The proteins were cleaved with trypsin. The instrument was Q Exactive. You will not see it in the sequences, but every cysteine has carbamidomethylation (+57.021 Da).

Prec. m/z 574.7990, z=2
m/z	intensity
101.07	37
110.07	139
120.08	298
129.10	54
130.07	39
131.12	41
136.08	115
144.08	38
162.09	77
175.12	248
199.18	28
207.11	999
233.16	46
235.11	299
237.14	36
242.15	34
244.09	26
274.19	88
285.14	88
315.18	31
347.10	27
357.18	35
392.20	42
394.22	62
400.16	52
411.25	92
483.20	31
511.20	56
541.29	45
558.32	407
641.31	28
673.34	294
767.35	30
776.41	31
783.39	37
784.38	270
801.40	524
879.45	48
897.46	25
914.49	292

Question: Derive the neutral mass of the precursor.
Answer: The neutral mass is 1147.583 Da, from (m/z − 1.00728) × 2.

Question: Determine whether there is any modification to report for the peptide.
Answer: No, nothing to report.

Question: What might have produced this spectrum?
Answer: {"SFIQDFHVR": 0.99}

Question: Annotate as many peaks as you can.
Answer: Q immonium at 101.07, H immonium at 110.07, F immonium at 120.08, y1 at 175.12, a2 at 207.11, b2 at 235.11, HV internal at 237.14, IQ internal at 242.15, QD internal at 244.09, y2 at 274.19, FH internal at 285.14, IQD internal at 357.18, y6-H2O^2 at 392.20, y3-NH3 at 394.22, DFH internal at 400.16, y3 at 411.25, y4-NH3 at 541.29, y4 at 558.32, y5 at 673.34, y6-H2O at 783.39, y6-NH3 at 784.38, y6 at 801.40, y7-NH3 at 897.46, y7 at 914.49

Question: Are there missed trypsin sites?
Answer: No missed sites.